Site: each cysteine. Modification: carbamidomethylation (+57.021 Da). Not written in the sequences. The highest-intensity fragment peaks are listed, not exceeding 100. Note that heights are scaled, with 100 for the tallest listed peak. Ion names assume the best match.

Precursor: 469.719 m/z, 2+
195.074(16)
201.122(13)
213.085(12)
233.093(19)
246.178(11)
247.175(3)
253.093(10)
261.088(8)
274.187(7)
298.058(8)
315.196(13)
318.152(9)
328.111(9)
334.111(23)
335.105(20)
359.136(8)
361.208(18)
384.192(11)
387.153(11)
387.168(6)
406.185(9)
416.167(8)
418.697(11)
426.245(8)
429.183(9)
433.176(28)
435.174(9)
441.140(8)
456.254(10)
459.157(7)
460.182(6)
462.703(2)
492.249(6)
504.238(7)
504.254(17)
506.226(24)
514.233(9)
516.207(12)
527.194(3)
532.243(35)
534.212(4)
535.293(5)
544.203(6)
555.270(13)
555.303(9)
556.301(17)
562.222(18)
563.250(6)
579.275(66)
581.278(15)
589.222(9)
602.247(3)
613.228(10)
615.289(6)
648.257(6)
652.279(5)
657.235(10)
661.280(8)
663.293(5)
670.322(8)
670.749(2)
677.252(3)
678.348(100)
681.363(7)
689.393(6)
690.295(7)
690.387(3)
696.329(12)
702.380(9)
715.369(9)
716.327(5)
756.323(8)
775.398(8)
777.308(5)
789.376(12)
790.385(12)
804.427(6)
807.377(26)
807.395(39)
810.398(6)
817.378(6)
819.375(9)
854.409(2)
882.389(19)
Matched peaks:
y2+ +VK: 246.178
y3+ +D: 361.208
y4+ +M: 492.249
y5+ +S: 579.275
y6+ +V: 678.348
y7+ +E: 807.395
b2+ +ME: 261.088
y7-H2O+: 789.376
b4-H2O+: 429.183
a2+: 233.093
int(VSMD): 433.176
y7-H2O+ M+1: 790.385
Matches:
1. MEVSMDVK (0.99)
Chemical formula: C38H67N9O14S2; Matched intensity: 32%; Backbone bonds with an ion: 6 of 7

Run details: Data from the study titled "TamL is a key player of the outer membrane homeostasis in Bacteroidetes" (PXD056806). Organism(s): Flavobacterium johnsoniae. Sample details: medium: CYE medium. Digestion: trypsin. Acquired on timsTOF Pro.